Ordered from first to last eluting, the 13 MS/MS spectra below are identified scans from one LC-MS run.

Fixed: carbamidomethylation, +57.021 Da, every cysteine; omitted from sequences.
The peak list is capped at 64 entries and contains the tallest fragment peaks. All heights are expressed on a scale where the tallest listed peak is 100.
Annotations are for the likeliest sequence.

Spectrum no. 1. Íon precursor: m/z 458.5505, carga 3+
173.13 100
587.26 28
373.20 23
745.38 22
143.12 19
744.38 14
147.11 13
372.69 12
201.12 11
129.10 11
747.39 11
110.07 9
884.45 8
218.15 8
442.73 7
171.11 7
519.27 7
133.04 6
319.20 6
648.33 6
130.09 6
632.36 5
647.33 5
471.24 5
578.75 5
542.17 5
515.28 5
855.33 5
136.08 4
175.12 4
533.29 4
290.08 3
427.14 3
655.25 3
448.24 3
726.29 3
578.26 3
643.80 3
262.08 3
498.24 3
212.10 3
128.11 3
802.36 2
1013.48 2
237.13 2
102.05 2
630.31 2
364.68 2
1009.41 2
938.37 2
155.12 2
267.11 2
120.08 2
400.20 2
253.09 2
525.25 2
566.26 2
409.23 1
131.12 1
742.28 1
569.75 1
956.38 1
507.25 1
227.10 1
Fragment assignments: E immonium 102.05, H immonium 110.07, y1-H2O+ 129.10, y1-NH3+ 130.09, C(cam) immonium 133.04, y1+ 147.11, a2+ 173.13, b2+ 201.12, y2+ 218.15, internal HD 253.09, internal CE-CO 262.08, internal EH 267.11, internal CE 290.08, y3+ 319.20, internal CEH 427.14, y8++ 442.73, y4+ 448.24, y9-H2O++ 498.24, y9++ 507.25, y5+ 519.27, internal CEHD 542.17, b10-H2O++ 569.75, y10-H2O++ 578.26, b10++ 578.75, y10++ 587.26, y6+ 632.36, y11++ 643.80, b6+ 742.28, y7+ 747.39, y8+ 884.45, y9+ 1013.48
Interpretation: SLCEHDLAETAK
Estimated confidence: 99%
Likely co-fragmented peptide: HVYAVGDDPEAAK [z=3] - b2+ 237.13, b3+ 400.20, b4+ 471.24, y5+ 515.28, y6+ 630.31, y8+ 802.36

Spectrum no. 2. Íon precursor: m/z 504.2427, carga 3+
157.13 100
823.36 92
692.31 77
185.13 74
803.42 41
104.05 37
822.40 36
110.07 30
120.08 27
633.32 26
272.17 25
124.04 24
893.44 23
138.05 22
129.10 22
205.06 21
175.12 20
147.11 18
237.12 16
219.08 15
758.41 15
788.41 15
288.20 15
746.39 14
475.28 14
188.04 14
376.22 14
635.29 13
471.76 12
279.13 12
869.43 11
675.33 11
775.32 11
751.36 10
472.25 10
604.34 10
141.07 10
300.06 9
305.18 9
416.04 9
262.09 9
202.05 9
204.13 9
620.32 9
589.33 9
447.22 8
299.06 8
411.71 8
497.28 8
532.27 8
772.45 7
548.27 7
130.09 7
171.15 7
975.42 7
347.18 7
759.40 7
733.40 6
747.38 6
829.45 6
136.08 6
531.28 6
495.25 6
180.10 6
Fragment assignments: M immonium 104.05, F immonium 120.08, y1-H2O+ 129.10, y1-NH3+ 130.09, y1+ 147.11, y4-NH3++ 180.10, y2+ 204.13, y3+ 305.18, y4+ 376.22, y5+ 475.28, y6+ 589.33, b7+ 775.32
Interpretation: KPMSCGNFNVATGK
Estimated confidence: 90%

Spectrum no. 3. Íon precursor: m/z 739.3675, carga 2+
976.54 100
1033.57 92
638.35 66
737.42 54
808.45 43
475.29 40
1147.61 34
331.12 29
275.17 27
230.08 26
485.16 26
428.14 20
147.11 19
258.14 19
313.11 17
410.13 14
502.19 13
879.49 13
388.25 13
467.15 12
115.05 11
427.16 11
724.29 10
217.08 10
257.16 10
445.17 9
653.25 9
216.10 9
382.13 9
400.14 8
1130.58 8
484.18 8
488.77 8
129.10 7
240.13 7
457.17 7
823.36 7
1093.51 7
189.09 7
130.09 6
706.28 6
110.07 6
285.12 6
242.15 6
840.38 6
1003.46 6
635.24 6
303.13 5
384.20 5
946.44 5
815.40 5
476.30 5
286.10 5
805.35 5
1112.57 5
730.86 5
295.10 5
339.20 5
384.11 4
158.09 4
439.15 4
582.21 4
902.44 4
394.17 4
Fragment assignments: b2+ 115.05, y1-H2O+ 129.10, y1-NH3+ 130.09, y1+ 147.11, internal DT-CO 189.09, internal TN 216.10, internal DT 217.08, b3+ 230.08, internal PAA 240.13, internal IQ 242.15, y2-H2O+ 257.16, y2-NH3+ 258.14, y2+ 275.17, a4+ 303.13, b4-H2O+ 313.11, b4+ 331.12, internal PAAV 339.20, y3+ 388.25, b5-H2O+ 427.16, b5-NH3+ 428.14, b5+ 445.17, y4+ 475.29, b6-H2O+ 484.18, b6-NH3+ 485.16, y9++ 488.77, b6+ 502.19, b7-NH3+ 582.21, y5+ 638.35, b8-NH3+ 653.25, b9-NH3+ 724.29, y6+ 737.42, y7+ 808.45, b10-NH3+ 823.36, b10+ 840.38, y8+ 879.49, y9+ 976.54, y10+ 1033.57, y11-NH3+ 1130.58, y11+ 1147.61
Interpretation: GGDTNGPAAVYSIQK
Estimated confidence: 99%

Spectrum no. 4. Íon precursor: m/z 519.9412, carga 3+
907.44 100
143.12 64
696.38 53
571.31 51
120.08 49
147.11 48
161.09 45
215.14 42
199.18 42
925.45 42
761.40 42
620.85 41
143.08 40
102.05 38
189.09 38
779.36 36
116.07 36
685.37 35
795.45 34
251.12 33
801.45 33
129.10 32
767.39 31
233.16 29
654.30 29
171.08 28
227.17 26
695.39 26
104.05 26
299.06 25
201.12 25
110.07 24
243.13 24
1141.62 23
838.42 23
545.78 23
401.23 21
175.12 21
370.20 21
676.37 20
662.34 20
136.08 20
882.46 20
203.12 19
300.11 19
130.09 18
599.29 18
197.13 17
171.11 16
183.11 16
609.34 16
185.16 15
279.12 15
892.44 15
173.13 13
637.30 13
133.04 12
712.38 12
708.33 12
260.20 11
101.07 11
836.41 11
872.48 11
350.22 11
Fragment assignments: E immonium 102.05, y1-H2O+ 129.10, y1-NH3+ 130.09, y1+ 147.11, a2+ 161.09, b2-H2O+ 171.08, b2+ 189.09, y2+ 260.20, y10++ 571.31, y11++ 620.85, y12-H2O++ 676.37, y12++ 685.37, y10+ 1141.62
Interpretation: STEVGDDIDRPLIK
Estimated confidence: 90%

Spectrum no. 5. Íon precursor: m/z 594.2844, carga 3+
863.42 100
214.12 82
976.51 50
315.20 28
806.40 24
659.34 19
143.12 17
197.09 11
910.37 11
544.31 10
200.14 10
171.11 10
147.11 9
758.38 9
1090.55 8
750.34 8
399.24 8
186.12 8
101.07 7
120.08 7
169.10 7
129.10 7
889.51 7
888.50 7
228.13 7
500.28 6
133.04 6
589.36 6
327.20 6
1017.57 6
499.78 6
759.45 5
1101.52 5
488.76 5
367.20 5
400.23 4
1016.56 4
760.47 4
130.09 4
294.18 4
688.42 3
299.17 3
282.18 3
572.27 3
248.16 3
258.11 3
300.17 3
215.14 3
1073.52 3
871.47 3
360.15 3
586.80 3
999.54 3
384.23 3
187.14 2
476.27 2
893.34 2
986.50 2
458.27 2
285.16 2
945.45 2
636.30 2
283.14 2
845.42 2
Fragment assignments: Q immonium 101.07, F immonium 120.08, y1-H2O+ 129.10, y1-NH3+ 130.09, C(cam) immonium 133.04, y1+ 147.11, y2+ 248.16, b3-NH3+ 283.14, b3+ 300.17, b4+ 399.24, y5+ 636.30, y6+ 750.34, b7+ 758.38, b8+ 871.47, y7-NH3+ 893.34, y7+ 910.37
Interpretation: NGKVPFDICNQEMTK
Estimated confidence: 90%
Likely co-fragmented peptide: AVQEAVLETVK [z=2] - b2+ 171.11, b3+ 299.17, y4+ 476.27, y5+ 589.36, y6+ 688.42, y8+ 888.50, y9+ 1016.56

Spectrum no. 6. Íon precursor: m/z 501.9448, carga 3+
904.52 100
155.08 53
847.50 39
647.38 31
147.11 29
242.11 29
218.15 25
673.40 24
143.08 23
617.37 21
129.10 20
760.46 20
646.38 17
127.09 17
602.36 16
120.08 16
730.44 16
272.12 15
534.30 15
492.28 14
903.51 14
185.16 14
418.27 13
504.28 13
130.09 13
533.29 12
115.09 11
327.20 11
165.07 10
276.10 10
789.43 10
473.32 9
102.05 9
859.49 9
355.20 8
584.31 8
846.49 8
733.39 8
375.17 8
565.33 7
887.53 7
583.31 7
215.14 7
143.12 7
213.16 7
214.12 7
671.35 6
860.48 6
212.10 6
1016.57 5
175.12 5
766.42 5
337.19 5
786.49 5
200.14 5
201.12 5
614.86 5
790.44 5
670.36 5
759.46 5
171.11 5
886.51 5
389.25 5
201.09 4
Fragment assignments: E immonium 102.05, y1+ 175.12, y3-NH3++ 200.14, b2-CH4SO+ 212.10, b2+ 276.10, b3+ 375.17, y4+ 473.32, y10++ 565.33, y5+ 602.36, y11++ 614.86, y6+ 673.40, y7+ 786.49, y8+ 887.53, y9+ 1016.57
Interpretation: M[Oxidation]QVIETLAEGLKR
Estimated confidence: 90%

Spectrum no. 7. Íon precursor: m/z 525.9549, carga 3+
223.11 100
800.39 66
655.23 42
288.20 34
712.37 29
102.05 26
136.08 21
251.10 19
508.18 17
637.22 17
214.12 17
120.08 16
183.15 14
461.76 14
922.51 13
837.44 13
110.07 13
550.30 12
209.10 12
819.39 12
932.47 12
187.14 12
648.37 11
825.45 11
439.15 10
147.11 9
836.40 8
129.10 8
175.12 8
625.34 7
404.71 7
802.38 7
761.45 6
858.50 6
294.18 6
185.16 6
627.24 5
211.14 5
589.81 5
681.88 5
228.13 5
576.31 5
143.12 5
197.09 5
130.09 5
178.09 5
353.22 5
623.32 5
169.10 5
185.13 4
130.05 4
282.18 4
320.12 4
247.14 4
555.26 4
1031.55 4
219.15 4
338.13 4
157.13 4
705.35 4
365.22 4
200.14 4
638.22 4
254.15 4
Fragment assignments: E immonium 102.05, F immonium 120.08, y1-H2O+ 129.10, y1-NH3+ 130.09, y1+ 147.11, b2-NH3+ 197.09, b2+ 214.12, y5+ 576.31, y10++ 589.81, y11++ 625.34, y12++ 681.88, y6+ 705.35, y7-NH3+ 802.38, y7+ 819.39, y8+ 932.47, y9+ 1031.55
Interpretation: VNLAFVINEGDRTK
Estimated confidence: 90%
Likely co-fragmented peptide: HADDSEPLSM[Oxidation]LAFK [z=3] - b2+ 209.10, y2+ 294.18, y3+ 365.22, b4+ 439.15, b6+ 655.23, y6+ 712.37, y7+ 825.45, y8+ 922.51

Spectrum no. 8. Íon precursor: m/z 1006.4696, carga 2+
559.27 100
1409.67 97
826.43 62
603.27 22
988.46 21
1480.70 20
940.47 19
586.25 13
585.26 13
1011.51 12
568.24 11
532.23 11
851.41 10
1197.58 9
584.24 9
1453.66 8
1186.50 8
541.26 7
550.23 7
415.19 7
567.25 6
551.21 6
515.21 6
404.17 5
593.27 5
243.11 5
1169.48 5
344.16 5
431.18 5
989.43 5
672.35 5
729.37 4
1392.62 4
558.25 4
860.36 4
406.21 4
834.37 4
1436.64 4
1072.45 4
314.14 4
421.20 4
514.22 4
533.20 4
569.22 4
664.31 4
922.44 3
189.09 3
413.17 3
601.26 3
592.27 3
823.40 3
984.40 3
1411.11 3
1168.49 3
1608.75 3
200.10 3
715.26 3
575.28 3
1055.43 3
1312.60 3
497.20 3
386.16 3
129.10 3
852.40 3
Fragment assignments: y1-H2O+ 129.10, b2+ 189.09, internal QA 200.10, internal NQ 243.11, internal NQA 314.14, internal TNQ 344.16, b4-H2O+ 386.16, b4+ 404.17, internal PGEE 413.17, internal TNQA 415.19, b5-H2O+ 514.22, b5-NH3+ 515.21, b5+ 532.23, y5-H2O+ 541.26, y5+ 559.27, a6+ 575.28, internal PDWAN 584.24, b6-H2O+ 585.26, b6-NH3+ 586.25, b6+ 603.27, y6+ 672.35, y7+ 729.37, y8+ 826.43, y9+ 940.47, b9-NH3+ 984.40, y10+ 1011.51, b10-NH3+ 1055.43, b10+ 1072.45, b11-H2O+ 1168.49, b11-NH3+ 1169.48, b11+ 1186.50, y11+ 1197.58, y12+ 1312.60, y13-NH3+ 1392.62, y13+ 1409.67, b14-NH3+ 1436.64, b14+ 1453.66, y14+ 1480.70, y15+ 1608.75
Interpretation: TSTNQAPDWANPGLPGEEK
Estimated confidence: 99%

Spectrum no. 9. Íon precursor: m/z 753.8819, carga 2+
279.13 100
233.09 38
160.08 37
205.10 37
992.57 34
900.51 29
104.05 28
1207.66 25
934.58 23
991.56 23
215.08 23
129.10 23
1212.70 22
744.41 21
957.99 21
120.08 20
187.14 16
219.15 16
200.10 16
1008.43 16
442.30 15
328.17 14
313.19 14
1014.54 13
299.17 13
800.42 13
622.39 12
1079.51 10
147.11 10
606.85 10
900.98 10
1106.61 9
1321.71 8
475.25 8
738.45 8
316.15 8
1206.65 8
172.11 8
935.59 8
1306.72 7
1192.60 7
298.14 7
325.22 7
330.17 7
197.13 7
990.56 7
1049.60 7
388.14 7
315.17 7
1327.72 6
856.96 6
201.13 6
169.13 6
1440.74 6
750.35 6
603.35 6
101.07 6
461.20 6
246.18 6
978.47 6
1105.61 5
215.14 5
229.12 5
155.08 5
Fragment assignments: b4+ 315.17, y7+ 750.35, y9+ 978.47, y10+ 1079.51, y11+ 1192.60
Interpretation: ASGVLTDLSGTVCAR
Estimated confidence: 90%

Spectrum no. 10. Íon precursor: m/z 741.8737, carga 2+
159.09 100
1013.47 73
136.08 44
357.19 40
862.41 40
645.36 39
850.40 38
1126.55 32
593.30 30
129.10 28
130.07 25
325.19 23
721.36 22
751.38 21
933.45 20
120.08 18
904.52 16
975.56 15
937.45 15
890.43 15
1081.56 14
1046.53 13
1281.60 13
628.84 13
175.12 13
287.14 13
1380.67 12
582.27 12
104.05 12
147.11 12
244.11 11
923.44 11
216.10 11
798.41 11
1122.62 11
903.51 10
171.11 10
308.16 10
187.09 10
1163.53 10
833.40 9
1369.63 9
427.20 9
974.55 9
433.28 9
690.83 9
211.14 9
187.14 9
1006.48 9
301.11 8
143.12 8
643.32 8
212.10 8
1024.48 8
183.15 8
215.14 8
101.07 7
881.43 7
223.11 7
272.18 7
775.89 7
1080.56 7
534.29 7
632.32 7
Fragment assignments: Q immonium 101.07, Y immonium 136.08, a2+ 143.12, W immonium 159.09, b2+ 171.11, y1+ 175.12, internal GW 244.11, b3+ 357.19, y5+ 593.30, y6+ 721.36, y7+ 850.40, b7+ 890.43, y8+ 1013.47, y9+ 1126.55, y11+ 1369.63
Interpretation: IGWLYEQPTGYR
Estimated confidence: 99%
Likely co-fragmented peptide: NPIPPTMWSYNDAVVDDKYDPDASKK [z=4] - y1+ 147.11, b2+ 212.10, b3+ 325.19, y4+ 433.28, y6+ 645.36, b7+ 751.38, y8+ 923.44, y11+ 1281.60, y12+ 1380.67

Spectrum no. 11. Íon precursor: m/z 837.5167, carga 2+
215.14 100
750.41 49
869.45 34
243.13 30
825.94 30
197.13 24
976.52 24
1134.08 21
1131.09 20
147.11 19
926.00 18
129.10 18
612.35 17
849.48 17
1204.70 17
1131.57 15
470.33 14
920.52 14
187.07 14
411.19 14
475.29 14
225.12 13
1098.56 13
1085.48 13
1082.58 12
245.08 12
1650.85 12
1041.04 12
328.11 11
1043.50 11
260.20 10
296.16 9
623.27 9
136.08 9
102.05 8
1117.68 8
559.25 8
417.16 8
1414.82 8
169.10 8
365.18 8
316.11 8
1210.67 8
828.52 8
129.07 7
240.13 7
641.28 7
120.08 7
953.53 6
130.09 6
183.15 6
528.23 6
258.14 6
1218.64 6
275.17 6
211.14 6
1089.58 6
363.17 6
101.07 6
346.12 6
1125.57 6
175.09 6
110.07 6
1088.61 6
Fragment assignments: Q immonium 101.07, a1+ 102.05, y1-H2O+ 129.10, y1-NH3+ 130.09, y1+ 147.11, y2+ 260.20, y4+ 470.33, p-H2O++ 828.52, b10+ 1117.68, b11+ 1204.70, b13+ 1414.82
Interpretation: ERPQVPILALSPIIK
Estimated confidence: 90%
Likely co-fragmented peptide: EIADETLSPDDLKEDLIHSLQK [z=3] - b2+ 243.13, y2+ 275.17, y4+ 475.29, y5+ 612.35, y9+ 1082.58, y10+ 1210.67

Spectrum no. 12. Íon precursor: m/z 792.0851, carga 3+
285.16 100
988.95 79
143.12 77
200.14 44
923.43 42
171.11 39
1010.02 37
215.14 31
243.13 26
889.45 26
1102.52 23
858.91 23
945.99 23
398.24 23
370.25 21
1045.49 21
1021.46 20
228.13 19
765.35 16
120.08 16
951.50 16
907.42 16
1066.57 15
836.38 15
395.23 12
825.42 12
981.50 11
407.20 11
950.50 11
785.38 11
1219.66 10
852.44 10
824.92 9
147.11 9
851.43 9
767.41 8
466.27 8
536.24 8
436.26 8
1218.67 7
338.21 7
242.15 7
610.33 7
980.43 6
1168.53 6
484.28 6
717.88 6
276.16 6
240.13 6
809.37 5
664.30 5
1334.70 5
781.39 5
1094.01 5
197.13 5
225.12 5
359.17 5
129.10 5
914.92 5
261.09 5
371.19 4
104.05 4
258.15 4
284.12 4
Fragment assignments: F immonium 120.08, a2+ 215.14, b2-H2O+ 225.12, internal LGA 242.15, b2+ 243.13, b3-H2O+ 338.21, internal GAIE 371.19, b4-H2O+ 395.23, b5-H2O+ 466.27, b5+ 484.28, y12++ 717.88, y13++ 767.41, y14++ 824.92, y14++ M+1 825.42, y15++ 889.45, y16++ 945.99, y17++ 981.50, y18++ 1010.02, y19++ 1066.57
Interpretation: ELLGAIEDVSNRPFPVEYIGR
Estimated confidence: 90%

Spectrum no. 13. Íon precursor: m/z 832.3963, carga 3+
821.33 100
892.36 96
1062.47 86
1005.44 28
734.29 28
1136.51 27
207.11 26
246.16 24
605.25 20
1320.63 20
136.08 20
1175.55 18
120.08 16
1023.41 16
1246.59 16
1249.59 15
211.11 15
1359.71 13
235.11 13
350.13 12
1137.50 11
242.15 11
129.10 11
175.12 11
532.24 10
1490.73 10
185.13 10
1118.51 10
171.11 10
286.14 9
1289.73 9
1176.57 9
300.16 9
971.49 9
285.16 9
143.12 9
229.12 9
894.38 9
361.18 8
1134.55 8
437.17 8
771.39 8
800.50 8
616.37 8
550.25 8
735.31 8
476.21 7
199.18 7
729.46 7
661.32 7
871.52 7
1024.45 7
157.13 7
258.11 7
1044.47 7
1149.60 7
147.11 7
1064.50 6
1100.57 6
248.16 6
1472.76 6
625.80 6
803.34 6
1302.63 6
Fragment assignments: F immonium 120.08, internal LG-CO 143.12, internal LA-CO 157.13, internal LG 171.11, y1+ 175.12, internal LA 185.13, a2+ 207.11, b2+ 235.11, internal ALG 242.15, y2+ 246.16, internal EQ 258.11, b3+ 350.13, y3+ 361.18, b4+ 437.17, y4+ 476.21, b5-H2O+ 532.24, b5+ 550.25, y5+ 605.25, y6+ 734.29, y7+ 821.33, y8+ 892.36, b8+ 894.38, y9+ 1005.44, y10-H2O+ 1044.47, y10+ 1062.47, b10+ 1136.51, y11+ 1175.55, y12+ 1246.59, b11+ 1249.59, b12-H2O+ 1302.63, b12+ 1320.63, y14+ 1472.76, b14+ 1490.73
Interpretation: SFDSLSEQEILALGIASEEDDAR
Estimated confidence: 99%
Likely co-fragmented peptide: EGVIGATSQQYPLM[Oxidation]MAALGVEAIK [z=3] - y1+ 147.11, b3+ 286.14, y6+ 616.37, y9+ 871.52, y11+ 1149.60

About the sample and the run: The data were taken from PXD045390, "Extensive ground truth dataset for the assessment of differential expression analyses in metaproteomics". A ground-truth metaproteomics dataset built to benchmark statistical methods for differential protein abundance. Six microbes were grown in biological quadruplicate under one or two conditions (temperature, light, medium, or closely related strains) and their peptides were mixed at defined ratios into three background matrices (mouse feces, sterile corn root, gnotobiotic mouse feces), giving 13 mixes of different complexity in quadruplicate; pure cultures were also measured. Protease used: trypsin. Spectra were recorded on Orbitrap Exploris 480 using HCD fragmentation.